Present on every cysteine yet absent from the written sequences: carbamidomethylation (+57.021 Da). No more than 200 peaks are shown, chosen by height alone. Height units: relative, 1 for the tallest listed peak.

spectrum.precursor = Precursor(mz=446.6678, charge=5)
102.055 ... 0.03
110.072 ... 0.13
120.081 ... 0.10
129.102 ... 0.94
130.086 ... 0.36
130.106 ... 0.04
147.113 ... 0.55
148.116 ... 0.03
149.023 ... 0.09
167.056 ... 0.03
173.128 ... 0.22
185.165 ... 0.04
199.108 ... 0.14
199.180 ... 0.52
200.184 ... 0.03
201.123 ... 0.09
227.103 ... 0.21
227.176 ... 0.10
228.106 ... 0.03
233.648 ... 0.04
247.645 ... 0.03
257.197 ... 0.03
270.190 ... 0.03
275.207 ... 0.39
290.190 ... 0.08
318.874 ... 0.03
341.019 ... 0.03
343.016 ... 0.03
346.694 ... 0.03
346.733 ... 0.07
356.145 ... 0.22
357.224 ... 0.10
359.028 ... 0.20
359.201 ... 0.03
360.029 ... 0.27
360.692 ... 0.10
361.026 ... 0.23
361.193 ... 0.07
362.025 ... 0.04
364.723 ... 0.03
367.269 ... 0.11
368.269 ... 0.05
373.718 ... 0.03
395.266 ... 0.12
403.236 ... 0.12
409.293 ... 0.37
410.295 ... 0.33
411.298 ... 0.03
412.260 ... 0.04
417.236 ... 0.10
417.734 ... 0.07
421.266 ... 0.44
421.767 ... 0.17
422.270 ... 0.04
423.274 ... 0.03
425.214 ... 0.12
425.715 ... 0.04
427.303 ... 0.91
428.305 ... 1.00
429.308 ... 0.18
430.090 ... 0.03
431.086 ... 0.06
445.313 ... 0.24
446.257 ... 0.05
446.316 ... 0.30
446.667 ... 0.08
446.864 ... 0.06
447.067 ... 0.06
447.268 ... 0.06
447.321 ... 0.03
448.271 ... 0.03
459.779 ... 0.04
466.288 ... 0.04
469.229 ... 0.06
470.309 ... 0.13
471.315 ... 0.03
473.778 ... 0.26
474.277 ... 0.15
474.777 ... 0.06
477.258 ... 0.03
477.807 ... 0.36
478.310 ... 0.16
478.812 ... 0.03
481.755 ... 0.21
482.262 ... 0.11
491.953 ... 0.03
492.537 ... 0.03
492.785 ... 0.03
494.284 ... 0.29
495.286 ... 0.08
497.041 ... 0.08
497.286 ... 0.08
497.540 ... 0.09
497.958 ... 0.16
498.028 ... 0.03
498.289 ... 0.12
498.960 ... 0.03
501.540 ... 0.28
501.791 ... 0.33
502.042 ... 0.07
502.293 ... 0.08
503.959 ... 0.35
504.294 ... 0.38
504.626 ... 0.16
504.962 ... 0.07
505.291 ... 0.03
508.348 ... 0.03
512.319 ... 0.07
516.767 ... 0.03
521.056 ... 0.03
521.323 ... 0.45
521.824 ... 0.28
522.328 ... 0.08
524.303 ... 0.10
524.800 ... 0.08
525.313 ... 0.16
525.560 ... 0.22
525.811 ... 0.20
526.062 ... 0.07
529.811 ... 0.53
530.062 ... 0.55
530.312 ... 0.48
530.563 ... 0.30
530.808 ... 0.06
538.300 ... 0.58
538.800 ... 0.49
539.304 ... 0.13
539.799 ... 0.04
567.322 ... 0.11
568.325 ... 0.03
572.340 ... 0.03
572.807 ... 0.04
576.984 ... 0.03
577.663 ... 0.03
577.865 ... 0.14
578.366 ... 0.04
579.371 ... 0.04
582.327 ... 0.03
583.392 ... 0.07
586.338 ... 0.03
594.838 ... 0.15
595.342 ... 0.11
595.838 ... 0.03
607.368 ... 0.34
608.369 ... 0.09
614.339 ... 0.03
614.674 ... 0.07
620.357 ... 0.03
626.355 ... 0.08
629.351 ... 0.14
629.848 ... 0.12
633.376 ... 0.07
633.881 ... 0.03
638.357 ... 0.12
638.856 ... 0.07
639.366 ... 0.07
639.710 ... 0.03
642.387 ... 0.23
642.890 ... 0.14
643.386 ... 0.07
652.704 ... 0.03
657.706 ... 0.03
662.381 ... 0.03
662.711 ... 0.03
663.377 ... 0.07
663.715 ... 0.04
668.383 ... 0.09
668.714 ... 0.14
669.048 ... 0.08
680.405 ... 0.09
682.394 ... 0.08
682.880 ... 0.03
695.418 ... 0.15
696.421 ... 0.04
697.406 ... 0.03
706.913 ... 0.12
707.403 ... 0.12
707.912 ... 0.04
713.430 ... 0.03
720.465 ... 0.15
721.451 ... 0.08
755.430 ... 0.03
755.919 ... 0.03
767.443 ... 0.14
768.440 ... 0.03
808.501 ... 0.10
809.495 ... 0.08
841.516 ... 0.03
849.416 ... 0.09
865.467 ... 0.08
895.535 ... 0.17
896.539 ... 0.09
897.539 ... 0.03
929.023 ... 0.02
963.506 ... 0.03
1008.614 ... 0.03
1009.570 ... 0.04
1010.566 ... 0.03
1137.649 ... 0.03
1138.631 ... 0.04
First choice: LLSIRHPEELSLLRAPEKK
Confidence: very high, 99%
Modifications: none | Elemental formula: C100H173N29O28 | Theoretical neutral mass: 2228.3005 Da | Mass error: +1.0 ppm | Explained intensity: 44% | Residues whose order the peaks leave open: S3-R5, A15-E17
Ions assigned: 129.102 y1-H2O; 538.300 b9++; 147.113 y1; 199.180 a2; 538.800 b9++ iso1; 521.323 y9++; 421.266 y7++; 275.207 y2; 504.294 y13+++ iso1; 477.807 y8++; 130.086 y1-NH3; 503.959 y13+++; 494.284 int. SIRH; 521.824 y9++ iso1; 473.778 b8++; 642.387 y11++; 356.145 int. PEE; 421.767 y7++ iso1; 478.310 y8++ iso1; 504.626 y13+++ iso2; 594.838 b10++; 474.277 b8++ iso1; 642.890 y11++ iso1; 668.714 y17+++ iso1; 629.351 b11-H2O++; 577.865 y10++; 110.072 immonium H; 539.304 b9++ iso2; 470.309 int. LSIR; 706.913 y12++; 638.357 b11++; 629.848 b11-H2O++ iso1; 595.342 b10++ iso1; 227.176 b2; 357.224 int. SIR; 668.383 y17+++; 669.048 y17+++ iso2; 495.286 int. SIRH iso1; 522.328 y9++ iso2; 446.667 p^5; 583.392 b5; 633.376 y11-H2O++; 504.962 y13+++ iso3; 643.386 y11++ iso2; 512.319 y9-H2O++; 638.856 b11++ iso1; 446.864 p^5 iso1; 469.229 int. PEEL; 474.777 b8++ iso2; 447.067 p^5 iso2; 447.268 p^5 iso3; 412.260 y7-H2O++; 130.106 y1-H2O iso1; 422.270 y7++ iso2; 578.366 y10++ iso1; 257.197 y2-H2O; 102.055 immonium E; 359.201 b9+++; 200.184 a2 iso1; 841.516 y7; 755.430 y13++; 364.723 y6++; 471.315 int. LSIR iso1; 478.812 y8++ iso2; 633.881 y11-H2O++ iso1; 148.116 y1 iso1; 572.340 y5; 318.874 y8+++

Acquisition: The sample under study is from Homo sapiens. The peptides come from proteins digested with trypsin. MS/MS fragmentation: HCD.